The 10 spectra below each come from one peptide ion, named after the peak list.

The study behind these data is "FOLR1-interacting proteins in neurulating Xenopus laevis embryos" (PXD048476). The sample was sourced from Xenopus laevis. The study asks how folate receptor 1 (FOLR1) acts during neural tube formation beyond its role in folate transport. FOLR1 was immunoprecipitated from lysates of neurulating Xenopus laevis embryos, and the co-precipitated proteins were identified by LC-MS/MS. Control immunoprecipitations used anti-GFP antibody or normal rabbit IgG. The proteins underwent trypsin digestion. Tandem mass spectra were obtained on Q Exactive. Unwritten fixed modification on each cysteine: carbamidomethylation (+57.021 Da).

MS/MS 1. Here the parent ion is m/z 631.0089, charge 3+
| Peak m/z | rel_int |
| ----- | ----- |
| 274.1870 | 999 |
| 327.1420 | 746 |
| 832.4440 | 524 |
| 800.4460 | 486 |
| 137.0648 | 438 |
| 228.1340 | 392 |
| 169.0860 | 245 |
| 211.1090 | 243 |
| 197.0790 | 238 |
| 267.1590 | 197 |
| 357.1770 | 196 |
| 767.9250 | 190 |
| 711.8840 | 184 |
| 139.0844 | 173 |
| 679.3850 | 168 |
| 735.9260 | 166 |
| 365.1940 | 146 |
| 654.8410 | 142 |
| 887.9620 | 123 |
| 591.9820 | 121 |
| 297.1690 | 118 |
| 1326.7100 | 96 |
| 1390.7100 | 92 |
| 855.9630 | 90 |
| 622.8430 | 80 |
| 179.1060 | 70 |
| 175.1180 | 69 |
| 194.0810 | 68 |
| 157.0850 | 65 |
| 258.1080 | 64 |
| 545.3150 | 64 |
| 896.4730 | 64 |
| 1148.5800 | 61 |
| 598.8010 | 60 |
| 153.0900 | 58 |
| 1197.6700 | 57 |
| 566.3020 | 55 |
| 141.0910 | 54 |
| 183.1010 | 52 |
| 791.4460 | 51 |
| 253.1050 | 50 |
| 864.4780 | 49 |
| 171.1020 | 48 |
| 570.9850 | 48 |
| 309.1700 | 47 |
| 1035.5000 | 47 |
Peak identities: y2 = 274.1870; y13²⁺ = 832.4440; y13-CH4SO²⁺ = 800.4460; b2 = 228.1340; b2-NH3 = 211.1090; b3 = 357.1770; y12²⁺ = 767.9250; y12-CH4SO²⁺ = 735.9260; y10²⁺ = 654.8410; y14-NH3²⁺ = 887.9620; y10-CH4SO²⁺ = 622.8430; y1 = 175.1180; y4 = 545.3150; y14²⁺ = 896.4730; y14-CH4SO²⁺ = 864.4780
Suggested sequence: VQEILLQIFM[Oxidation]DRDVR (good) / VQEIILQIFM[Oxidation]DRDVR (speculative)
The sequence fits with Ile and with Leu.
Formula: C83H139N23O25S; Precursor mass error: +0.8 ppm

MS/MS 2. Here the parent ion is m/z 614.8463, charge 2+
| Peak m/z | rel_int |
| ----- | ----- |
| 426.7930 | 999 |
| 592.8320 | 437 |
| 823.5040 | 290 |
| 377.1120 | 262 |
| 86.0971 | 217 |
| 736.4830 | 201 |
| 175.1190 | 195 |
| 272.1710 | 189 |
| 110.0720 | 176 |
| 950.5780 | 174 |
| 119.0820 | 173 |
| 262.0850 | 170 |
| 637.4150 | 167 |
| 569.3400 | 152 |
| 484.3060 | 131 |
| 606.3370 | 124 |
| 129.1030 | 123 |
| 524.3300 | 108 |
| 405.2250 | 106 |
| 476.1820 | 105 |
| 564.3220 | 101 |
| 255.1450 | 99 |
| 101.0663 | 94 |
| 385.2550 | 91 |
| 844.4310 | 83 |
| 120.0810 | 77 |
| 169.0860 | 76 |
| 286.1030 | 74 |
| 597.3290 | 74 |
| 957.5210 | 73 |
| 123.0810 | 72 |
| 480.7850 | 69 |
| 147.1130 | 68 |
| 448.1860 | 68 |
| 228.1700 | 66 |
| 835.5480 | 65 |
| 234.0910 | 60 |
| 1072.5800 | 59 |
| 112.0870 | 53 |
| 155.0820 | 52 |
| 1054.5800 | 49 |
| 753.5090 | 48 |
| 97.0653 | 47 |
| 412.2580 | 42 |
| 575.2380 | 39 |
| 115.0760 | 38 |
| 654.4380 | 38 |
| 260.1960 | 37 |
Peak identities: y7²⁺ = 426.7930; b3 = 377.1120; imm(L/I) = 86.0971; y6-NH3 = 736.4830; y1 = 175.1190; y2 = 272.1710; y8-NH3 = 950.5780; b2 = 262.0850; y5-NH3 = 637.4150; y8²⁺ = 484.3060; p-NH3²⁺ = 606.3370; y4-NH3 = 524.3300; b4 = 476.1820; y9²⁺ = 564.3220; y2-NH3 = 255.1450; y3 = 385.2550; b7 = 844.4310; b8 = 957.5210; a4 = 448.1860; y7-NH3 = 835.5480; a2 = 234.0910; imm(R-NH3) = 112.0870; b9 = 1054.5800; y6 = 753.5090; y5 = 654.4380
Suggested sequence: TCDVVIRIPR (firm)
Formula: C52H93N17O15S; Precursor mass error: +1.8 ppm

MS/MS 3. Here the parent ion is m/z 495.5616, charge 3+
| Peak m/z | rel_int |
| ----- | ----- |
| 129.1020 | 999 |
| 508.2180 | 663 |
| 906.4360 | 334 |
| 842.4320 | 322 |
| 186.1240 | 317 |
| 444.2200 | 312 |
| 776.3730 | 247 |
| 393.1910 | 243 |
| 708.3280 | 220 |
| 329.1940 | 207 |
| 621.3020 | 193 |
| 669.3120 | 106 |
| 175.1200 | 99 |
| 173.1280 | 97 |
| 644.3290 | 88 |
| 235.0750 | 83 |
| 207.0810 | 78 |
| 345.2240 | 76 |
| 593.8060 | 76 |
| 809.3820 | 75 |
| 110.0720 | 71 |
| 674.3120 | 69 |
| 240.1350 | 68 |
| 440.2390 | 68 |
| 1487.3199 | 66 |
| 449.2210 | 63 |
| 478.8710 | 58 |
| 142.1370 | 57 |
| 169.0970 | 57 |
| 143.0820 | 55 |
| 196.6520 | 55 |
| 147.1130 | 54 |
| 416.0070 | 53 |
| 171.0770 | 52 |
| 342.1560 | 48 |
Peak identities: y4 = 508.2180; y8 = 906.4360; y8-CH4SO = 842.4320; y4-CH4SO = 444.2200; y3 = 393.1910; y6 = 708.3280; y3-CH4SO = 329.1940; y5 = 621.3020; y1 = 175.1200; b2 = 235.0750; a2 = 207.0810; y7 = 809.3820; b2-CH4SO = 171.0770
Suggested sequence: M[Oxidation]SSEKPTSLDAM[Oxidation]R (firm)
Formula: C58H101N17O24S2; Precursor mass error: -1.1 ppm

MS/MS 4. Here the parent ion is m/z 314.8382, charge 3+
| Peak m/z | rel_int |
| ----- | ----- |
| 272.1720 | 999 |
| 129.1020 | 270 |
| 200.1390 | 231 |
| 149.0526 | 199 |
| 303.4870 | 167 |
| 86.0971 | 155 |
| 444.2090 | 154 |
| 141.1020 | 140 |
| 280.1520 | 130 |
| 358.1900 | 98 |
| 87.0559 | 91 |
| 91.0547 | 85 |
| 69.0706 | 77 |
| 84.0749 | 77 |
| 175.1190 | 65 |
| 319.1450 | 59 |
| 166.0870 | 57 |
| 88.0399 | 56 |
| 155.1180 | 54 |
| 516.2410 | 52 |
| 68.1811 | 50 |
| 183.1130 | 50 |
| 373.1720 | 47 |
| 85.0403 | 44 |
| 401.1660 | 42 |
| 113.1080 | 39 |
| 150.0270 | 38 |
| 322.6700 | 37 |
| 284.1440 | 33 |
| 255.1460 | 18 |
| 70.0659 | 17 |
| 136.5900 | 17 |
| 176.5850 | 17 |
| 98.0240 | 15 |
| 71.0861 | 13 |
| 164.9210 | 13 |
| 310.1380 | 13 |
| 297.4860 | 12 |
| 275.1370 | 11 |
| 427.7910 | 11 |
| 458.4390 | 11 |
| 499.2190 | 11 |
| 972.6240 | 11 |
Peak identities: y2 = 272.1720; a2 = 200.1390; imm(L/I) = 86.0971; int(AKED) = 444.2090; y6²⁺ = 358.1900; a1 = 87.0559; y1 = 175.1190; imm(D) = 88.0399; y4 = 516.2410; int(KED) = 373.1720; y5²⁺ = 322.6700; y2-NH3 = 255.1460; imm(P) = 70.0659; y2²⁺ = 136.5900; y4-NH3 = 499.2190
Suggested sequence: NIAKEDPR (firm)
Formula: C39H67N13O14; Precursor mass error: -0.3 ppm

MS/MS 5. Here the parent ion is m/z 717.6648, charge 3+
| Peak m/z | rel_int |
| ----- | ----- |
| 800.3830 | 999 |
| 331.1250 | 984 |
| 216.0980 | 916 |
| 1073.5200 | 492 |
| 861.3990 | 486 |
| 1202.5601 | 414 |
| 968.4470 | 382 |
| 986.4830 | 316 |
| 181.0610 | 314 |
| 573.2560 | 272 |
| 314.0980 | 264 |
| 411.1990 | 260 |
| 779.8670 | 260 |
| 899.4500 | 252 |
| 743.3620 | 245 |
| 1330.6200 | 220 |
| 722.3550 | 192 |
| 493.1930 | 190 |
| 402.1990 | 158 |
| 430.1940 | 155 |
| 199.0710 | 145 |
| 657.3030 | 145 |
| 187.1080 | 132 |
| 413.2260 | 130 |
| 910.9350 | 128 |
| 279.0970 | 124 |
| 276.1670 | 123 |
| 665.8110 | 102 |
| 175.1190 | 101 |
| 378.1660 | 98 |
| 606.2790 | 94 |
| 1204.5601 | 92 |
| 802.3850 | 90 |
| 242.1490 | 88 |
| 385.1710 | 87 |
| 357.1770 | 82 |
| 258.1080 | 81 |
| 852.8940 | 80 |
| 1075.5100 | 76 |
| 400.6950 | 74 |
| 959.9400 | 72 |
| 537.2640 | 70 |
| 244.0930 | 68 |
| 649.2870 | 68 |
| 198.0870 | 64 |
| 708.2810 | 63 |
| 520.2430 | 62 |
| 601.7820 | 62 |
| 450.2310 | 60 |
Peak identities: y7 = 800.3830; b3 = 331.1250; b2 = 216.0980; y10 = 1073.5200; y15²⁺ = 861.3990; y11 = 1202.5601; y17²⁺ = 968.4470; y9 = 986.4830; y4 = 573.2560; b3-NH3 = 314.0980; y14²⁺ = 779.8670; y8 = 899.4500; y6 = 743.3620; y12 = 1330.6200; y13²⁺ = 722.3550; int(DVYD) = 493.1930; a4 = 402.1990; b4 = 430.1940; b2-NH3 = 199.0710; y12-NH3²⁺ = 657.3030; int(SV) = 187.1080; y3 = 413.2260; y16²⁺ = 910.9350; int(YD) = 279.0970; y2 = 276.1670; y12²⁺ = 665.8110; y1 = 175.1190; int(DVY) = 378.1660; int(LQ) = 242.1490; int(DLQ) = 357.1770; int(QE) = 258.1080; y15-NH3²⁺ = 852.8940; y7²⁺ = 400.6950; y17-NH3²⁺ = 959.9400; y10²⁺ = 537.2640; int(QD) = 244.0930; b2-H2O = 198.0870; b6 = 708.2810; int(YDLQ) = 520.2430; y11²⁺ = 601.7820; y8²⁺ = 450.2310
Suggested sequence: SQDVYDLQESSVGGICHTR (firm)
Formula: C88H139N27O34S; Precursor mass error: +1.3 ppm

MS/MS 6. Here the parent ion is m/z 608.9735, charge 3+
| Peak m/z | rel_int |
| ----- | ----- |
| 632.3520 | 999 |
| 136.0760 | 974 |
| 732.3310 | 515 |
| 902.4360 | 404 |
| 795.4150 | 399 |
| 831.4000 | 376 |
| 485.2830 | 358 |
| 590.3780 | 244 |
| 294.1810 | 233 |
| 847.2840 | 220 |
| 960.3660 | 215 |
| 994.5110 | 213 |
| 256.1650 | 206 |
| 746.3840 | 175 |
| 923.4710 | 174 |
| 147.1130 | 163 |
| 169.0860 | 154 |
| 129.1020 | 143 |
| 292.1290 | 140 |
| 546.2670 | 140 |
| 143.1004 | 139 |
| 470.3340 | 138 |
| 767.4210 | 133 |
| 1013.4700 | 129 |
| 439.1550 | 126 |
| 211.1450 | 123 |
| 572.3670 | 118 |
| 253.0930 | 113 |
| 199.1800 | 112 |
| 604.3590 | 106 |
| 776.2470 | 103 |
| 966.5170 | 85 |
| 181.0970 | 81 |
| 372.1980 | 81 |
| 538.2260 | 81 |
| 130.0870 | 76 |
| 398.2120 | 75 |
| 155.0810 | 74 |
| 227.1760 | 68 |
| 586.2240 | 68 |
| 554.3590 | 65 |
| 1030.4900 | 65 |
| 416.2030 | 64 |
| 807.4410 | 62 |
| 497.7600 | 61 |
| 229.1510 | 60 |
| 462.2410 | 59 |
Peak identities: b5 = 632.3520; imm(Y) = 136.0760; y6 = 732.3310; y8 = 902.4360; b6 = 795.4150; y7 = 831.4000; b4 = 485.2830; y2 = 294.1810; b8 = 994.5110; b7 = 923.4710; y1 = 147.1130; y1-H2O = 129.1020; int(YQ) = 292.1290; y4 = 546.2670; a6 = 767.4210; y9-NH3 = 1013.4700; int(GEHD) = 439.1550; int(HD) = 253.0930; a5 = 604.3590; a8 = 966.5170; b3 = 372.1980; y1-NH3 = 130.0870; b6²⁺ = 398.2120; y9 = 1030.4900; y7²⁺ = 416.2030; b8²⁺ = 497.7600; b7²⁺ = 462.2410
Suggested sequence: RNTIFYQAVGEHDFK (firm)
Formula: C83H121N23O24; Precursor mass error: +1.7 ppm

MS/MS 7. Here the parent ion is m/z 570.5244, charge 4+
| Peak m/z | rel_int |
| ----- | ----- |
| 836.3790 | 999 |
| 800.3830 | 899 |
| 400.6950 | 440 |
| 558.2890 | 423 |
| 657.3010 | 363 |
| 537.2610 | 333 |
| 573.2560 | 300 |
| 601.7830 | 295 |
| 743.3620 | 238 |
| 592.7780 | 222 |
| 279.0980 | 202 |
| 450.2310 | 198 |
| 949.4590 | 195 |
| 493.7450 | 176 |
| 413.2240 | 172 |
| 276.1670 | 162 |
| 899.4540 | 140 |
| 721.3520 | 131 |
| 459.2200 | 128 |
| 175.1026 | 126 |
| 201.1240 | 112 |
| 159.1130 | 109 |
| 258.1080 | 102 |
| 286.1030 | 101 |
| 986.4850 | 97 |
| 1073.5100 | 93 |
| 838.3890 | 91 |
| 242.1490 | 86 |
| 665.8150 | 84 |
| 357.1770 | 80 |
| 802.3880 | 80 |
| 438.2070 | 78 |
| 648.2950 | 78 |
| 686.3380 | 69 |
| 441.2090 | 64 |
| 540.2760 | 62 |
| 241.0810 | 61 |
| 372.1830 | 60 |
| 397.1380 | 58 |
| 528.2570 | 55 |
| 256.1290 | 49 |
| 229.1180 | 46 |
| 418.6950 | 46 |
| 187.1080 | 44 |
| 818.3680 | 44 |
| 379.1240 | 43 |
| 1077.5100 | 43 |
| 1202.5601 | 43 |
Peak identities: b7 = 836.3790; y7 = 800.3830; y7²⁺ = 400.6950; b5 = 558.2890; y12-NH3²⁺ = 657.3010; y10²⁺ = 537.2610; y4 = 573.2560; y11²⁺ = 601.7830; y6 = 743.3620; y11-H2O²⁺ = 592.7780; int(YD) = 279.0980; y8²⁺ = 450.2310; b8 = 949.4590; y9²⁺ = 493.7450; y3 = 413.2240; y2 = 276.1670; y8 = 899.4540; b6 = 721.3520; b4 = 459.2200; int(DL-CO) = 201.1240; int(SV-CO) = 159.1130; int(QE) = 258.1080; y9 = 986.4850; y10 = 1073.5100; int(LQ) = 242.1490; y12²⁺ = 665.8150; int(DLQ) = 357.1770; y5 = 686.3380; b4-H2O = 441.2090; b5-H2O = 540.2760; y6²⁺ = 372.1830; y10-H2O²⁺ = 528.2570; int(DL) = 229.1180; b7²⁺ = 418.6950; int(SV) = 187.1080; b7-H2O = 818.3680; y11 = 1202.5601
Suggested sequence: KSQDVYDLQESSVGGICHTR (firm)
Formula: C94H151N29O35S; Precursor mass error: +1.6 ppm

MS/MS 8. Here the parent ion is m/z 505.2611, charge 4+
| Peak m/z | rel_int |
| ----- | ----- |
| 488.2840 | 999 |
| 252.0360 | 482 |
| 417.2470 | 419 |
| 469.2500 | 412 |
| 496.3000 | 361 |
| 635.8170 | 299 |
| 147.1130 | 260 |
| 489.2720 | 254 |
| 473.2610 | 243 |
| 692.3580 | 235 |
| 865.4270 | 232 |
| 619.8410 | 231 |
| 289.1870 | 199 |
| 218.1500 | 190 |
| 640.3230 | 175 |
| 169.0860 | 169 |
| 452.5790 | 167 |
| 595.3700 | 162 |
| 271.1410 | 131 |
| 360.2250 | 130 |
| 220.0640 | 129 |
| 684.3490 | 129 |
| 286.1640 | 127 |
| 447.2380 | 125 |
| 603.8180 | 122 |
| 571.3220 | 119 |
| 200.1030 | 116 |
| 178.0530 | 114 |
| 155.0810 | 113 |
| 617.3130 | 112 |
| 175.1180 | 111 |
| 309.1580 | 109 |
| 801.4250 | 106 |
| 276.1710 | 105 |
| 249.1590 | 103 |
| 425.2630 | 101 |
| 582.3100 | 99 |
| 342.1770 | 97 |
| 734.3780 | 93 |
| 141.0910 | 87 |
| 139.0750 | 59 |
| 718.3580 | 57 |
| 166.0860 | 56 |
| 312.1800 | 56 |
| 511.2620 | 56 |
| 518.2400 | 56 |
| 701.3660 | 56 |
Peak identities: y6 = 488.2840; y5 = 417.2470; b10²⁺ = 635.8170; y1 = 147.1130; b11²⁺ = 692.3580; b7 = 865.4270; y3 = 289.1870; y2 = 218.1500; y17³⁺ = 640.3230; int(AGAA) = 271.1410; y4 = 360.2250; y7-CH4SO = 571.3220; int(AGA) = 200.1030; b5 = 617.3130; b5²⁺ = 309.1580; b7-CH4SO = 801.4250; int(FK) = 276.1710; b6 = 718.3580; int(M[Oxidation]RVD) = 518.2400; y13²⁺ = 701.3660
Suggested sequence: VM[Oxidation]RVDTFKYNLM[Oxidation]AGAAAK (firm)
Formula: C88H144N24O26S2; Precursor mass error: +1.4 ppm

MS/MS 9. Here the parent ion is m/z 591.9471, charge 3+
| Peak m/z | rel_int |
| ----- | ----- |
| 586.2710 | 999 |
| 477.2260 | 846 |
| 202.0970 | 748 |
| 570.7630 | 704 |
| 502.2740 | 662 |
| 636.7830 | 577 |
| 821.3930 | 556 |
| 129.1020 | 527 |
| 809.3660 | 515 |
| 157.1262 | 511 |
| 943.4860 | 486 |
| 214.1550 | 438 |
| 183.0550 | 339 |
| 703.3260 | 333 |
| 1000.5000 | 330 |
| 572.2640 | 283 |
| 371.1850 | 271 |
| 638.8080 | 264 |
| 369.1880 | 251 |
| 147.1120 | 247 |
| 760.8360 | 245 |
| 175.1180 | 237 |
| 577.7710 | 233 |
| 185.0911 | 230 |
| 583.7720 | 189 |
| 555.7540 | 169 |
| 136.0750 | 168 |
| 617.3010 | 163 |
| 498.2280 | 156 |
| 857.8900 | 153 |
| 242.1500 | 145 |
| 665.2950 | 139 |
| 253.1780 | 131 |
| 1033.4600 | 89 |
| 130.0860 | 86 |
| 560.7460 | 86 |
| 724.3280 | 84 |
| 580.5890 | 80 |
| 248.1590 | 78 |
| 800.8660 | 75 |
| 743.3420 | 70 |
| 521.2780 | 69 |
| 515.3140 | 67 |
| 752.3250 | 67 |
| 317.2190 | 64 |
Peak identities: p-NH3³⁺ = 586.2710; b8²⁺ = 477.2260; b10-NH3²⁺ = 570.7630; y5 = 502.2740; b11²⁺ = 636.7830; y8 = 821.3930; y15²⁺ = 809.3660; y13²⁺ = 703.3260; b6²⁺ = 371.1850; y12²⁺ = 638.8080; b3 = 369.1880; y14²⁺ = 760.8360; y1 = 175.1180; y6 = 617.3010; b4 = 498.2280; b12²⁺ = 665.2950; y10 = 1033.4600; b14²⁺ = 743.3420; y14-NH3²⁺ = 752.3250
Suggested sequence: RPDESRPDGFDGVGNR (firm)
Formula: C72H112N26O27; Precursor mass error: +0.3 ppm

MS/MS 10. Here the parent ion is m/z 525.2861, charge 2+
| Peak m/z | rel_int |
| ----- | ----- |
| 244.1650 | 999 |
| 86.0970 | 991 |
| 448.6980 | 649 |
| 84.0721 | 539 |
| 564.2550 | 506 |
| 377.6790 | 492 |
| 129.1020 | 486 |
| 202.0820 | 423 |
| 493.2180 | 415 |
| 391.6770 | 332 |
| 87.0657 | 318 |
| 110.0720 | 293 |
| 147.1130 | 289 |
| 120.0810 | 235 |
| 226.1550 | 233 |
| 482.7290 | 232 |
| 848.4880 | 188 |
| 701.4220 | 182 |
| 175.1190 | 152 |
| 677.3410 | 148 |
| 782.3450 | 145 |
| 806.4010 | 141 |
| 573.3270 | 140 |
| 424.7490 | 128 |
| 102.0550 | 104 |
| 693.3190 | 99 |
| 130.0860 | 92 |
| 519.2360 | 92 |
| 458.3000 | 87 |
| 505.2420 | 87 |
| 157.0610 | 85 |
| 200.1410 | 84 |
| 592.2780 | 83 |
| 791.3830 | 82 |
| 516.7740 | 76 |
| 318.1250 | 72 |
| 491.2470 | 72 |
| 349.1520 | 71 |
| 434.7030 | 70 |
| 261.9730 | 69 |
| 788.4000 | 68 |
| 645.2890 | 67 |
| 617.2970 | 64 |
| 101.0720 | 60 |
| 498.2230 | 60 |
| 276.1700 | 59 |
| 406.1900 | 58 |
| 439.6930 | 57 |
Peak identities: y2 = 244.1650; imm(L/I) = 86.0970; y1-H2O = 129.1020; b2 = 202.0820; y1 = 147.1130; imm(F) = 120.0810; y2-H2O = 226.1550; y7 = 848.4880; y6 = 701.4220; b7 = 806.4010; y5 = 573.3270; y7²⁺ = 424.7490; b6 = 693.3190; y1-NH3 = 130.0860; y4 = 458.3000; int(NFKD) = 505.2420; b5 = 592.2780; p-NH3²⁺ = 516.7740; b3 = 349.1520; b7-H2O = 788.4000; int(FK) = 276.1700
Suggested sequence: SNFKDTLPK (firm)
Formula: C47H76N12O15; Precursor mass error: +2.2 ppm